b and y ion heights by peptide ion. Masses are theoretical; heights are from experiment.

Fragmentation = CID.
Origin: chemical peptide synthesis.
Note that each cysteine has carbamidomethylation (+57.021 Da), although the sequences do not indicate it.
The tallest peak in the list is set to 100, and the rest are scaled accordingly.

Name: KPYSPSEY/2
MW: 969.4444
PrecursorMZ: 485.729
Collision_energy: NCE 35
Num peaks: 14
182.0812 43 y1
226.1550 5 b2
311.1237 5 y2
389.2183 10 b3
395.1925 7 b7^2+
398.1558 3 y3
476.2504 78 b4
495.2086 12 y4
573.3031 3 b5
582.2406 8 y5
660.3351 16 b6
745.3039 5 y6
789.3777 100 b7
842.3567 1 y7

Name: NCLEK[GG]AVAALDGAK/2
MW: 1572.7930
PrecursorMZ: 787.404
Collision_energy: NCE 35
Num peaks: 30
275.1714 30 y3
372.7162 4 y8^2+
388.1649 19 b3
390.1983 16 y4
465.2291 3 b7^2+
500.7477 3 b8^2+
503.2824 26 y5
517.2075 13 b4
529.3036 9 y10^2+
536.2662 4 b9^2+
574.3195 51 y6
593.8250 6 y11^2+
645.3566 89 y7
650.3670 16 y12^2+
678.8325 10 b12^2+
714.3510 12 b13^2+
730.3823 100 y13^2+
744.4250 62 y8
759.3454 96 b5
815.4622 76 y9
830.3825 26 b6
929.4509 42 b7
1000.4880 30 b8
1057.6000 45 y10
1071.5251 15 b9
1184.6093 16 b10
1186.6426 41 y11
1299.7267 35 y12
1356.6576 4 b12
1427.6947 10 b13

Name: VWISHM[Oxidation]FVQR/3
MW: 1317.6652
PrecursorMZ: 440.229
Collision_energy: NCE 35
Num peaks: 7
286.1550 18 b2
399.2391 1 b3
417.2080 3 y6^2+
460.7240 8 y7^2+
508.7548 2 b8^2+
517.2660 100 y8^2+
610.3057 21 y9^2+

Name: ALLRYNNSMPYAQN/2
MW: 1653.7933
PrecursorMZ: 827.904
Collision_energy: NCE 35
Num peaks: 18
261.1194 4 y2
332.1565 6 y3
495.2198 2 y4
532.2713 2 b9^2+
580.7977 2 b10^2+
592.2725 66 y5
662.3293 6 b11^2+
679.3013 2 y11^2+
697.8479 23 b12^2+
731.4199 2 b6
735.8433 1 y12^2+
761.8772 49 b13^2+
792.3854 4 y13^2+
810.3451 38 y7
1063.5353 100 b9
1160.5881 1 b10
1323.6514 20 b11
1394.6885 23 b12

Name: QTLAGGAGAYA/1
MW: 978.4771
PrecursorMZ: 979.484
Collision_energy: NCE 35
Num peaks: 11
471.2562 5 b5
509.2354 7 y6
528.2776 3 b6
566.2569 26 y7
599.3148 12 b7
637.2940 23 y8
656.3362 8 b8
727.3734 59 b9
750.3781 13 y9
851.4258 3 y10
890.4366 100 b10

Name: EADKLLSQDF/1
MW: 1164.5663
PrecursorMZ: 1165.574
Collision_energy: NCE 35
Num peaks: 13
409.1718 1 y3
444.2089 7 b4
496.2038 3 y4
557.2930 28 b5
609.2878 4 y5
670.3770 50 b6
722.3719 10 y6
757.4091 20 b7
850.4669 41 y7
885.4677 35 b8
965.4938 23 y8
1000.4946 100 b9
1036.5310 7 y9

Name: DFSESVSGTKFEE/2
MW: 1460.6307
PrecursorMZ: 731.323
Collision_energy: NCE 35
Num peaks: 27
263.1026 4 b2
277.1030 16 y2
350.1347 4 b3
424.1714 14 y3
479.1772 4 b4
519.7405 2 b10^2+
552.2664 32 y4
556.7590 1 y10^2+
566.2093 7 b5
593.2748 4 b11^2+
600.2750 14 y11^2+
653.3141 11 y5
657.7961 41 b12^2+
665.2777 22 b6
673.8091 4 y12^2+
710.3356 39 y6
752.3098 10 b7
797.3676 100 y7
809.3312 3 b8
896.4360 13 y8
910.3788 20 b9
983.4680 22 y9
1038.4739 27 b10
1112.5106 6 y10
1185.5422 47 b11
1199.5426 13 y11
1314.5848 37 b12

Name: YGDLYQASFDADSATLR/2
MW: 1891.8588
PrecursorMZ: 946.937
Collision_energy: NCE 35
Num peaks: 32
336.1190 10 b3
389.2507 6 y3
449.2031 6 b4
460.2878 5 y4
547.3198 19 y5
577.2778 8 y11^2+
612.2664 15 b5
641.3071 2 y12^2+
662.3468 17 y6
722.8388 7 y13^2+
733.3839 28 y7
740.3250 15 b6
779.3808 3 y14^2+
811.3621 27 b7
836.8943 2 y15^2+
848.4108 45 y8
865.4050 2 y16^2+
898.3941 11 b8
995.4792 44 y9
1045.4625 10 b9
1082.5112 100 y10
1153.5483 82 y11
1160.4895 13 b10
1231.5266 5 b11
1281.6069 50 y12
1346.5536 12 b12
1433.5856 2 b13
1444.6703 26 y13
1504.6227 5 b14
1557.7544 1 y14
1605.6704 2 b15
1718.7544 4 b16

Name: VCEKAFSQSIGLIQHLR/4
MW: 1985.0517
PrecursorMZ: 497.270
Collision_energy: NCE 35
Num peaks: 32
175.1190 2 y1
260.1064 10 b2
288.2030 4 y2
333.7059 6 y5^2+
346.2136 2 y9^3+
368.1783 4 b6^2+
389.1489 4 b3
390.2480 4 y6^2+
411.6944 4 b7^2+
417.9105 6 y11^3+
418.7587 44 y7^2+
425.2619 17 y3
466.9333 8 y12^3+
475.3007 31 y8^2+
517.2439 2 b4
518.8167 33 y9^2+
519.2397 35 b9^2+
533.3106 12 y14^3+
553.3205 21 y4
566.9592 4 b15^3+
576.3248 71 y15^3+
582.8460 12 y10^2+
588.2810 6 b5
604.2924 27 b11^2+
626.3621 15 y11^2+
629.6683 100 y16^3+
660.8345 6 b12^2+
666.4045 10 y5
699.8962 4 y12^2+
735.3494 12 b6
822.3815 4 b7
836.5101 6 y7

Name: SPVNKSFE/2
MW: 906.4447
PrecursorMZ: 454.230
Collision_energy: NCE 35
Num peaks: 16
148.0604 17 y1
185.0921 17 b2
284.1605 16 b3
295.1288 12 y2
362.1872 24 y6^2+
380.7030 10 b7^2+
382.1609 3 y3
398.2034 7 b4
410.7136 100 y7^2+
510.2558 11 y4
526.2984 9 b5
613.3304 14 b6
624.2988 64 y5
723.3672 55 y6
760.3988 30 b7
820.4199 2 y7

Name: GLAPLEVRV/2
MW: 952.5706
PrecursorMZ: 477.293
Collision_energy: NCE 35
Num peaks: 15
171.1128 8 b2
242.1499 15 b3
274.1874 3 y2
356.7213 100 y6^2+
373.2558 3 y3
392.2398 46 y7^2+
418.7531 12 b8^2+
452.2867 2 b5
502.2984 4 y4
581.3293 2 b6
615.3824 2 y5
680.3978 2 b7
712.4352 46 y6
783.4723 8 y7
836.4988 1 b8

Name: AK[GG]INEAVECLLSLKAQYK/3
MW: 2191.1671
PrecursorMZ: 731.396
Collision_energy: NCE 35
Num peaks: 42
271.1583 8 b4^2+
310.1761 4 y2
314.1823 13 b2
371.1981 4 b6^2+
419.2451 2 y7^2+
420.7323 3 b7^2+
427.2664 16 b3
438.2347 1 y3
475.7871 2 y8^2+
485.2536 3 b8^2+
509.2718 13 y4
532.3292 3 y9^2+
541.3093 2 b4
565.2690 4 b9^2+
612.3445 8 y10^2+
621.8110 3 b10^2+
637.3668 9 y5
670.3519 6 b5
676.8658 14 y11^2+
678.3530 4 b11^2+
721.8690 19 b12^2+
741.3890 4 b6
750.4509 6 y6
761.9185 22 y13^2+
778.4111 2 b13^2+
826.4398 18 y14^2+
837.4828 19 y7
840.4574 6 b7
842.4586 2 b14^2+
877.9771 3 b15^2+
883.4613 89 y15^2+
940.0033 100 y16^2+
942.0064 7 b16^2+
950.5670 9 y8
969.5000 2 b8
1023.5381 5 b17^2+
1063.6510 3 y9
1129.5306 3 b9
1223.6816 4 y10
1242.6147 3 b10
1352.7242 3 y11
1355.6987 1 b11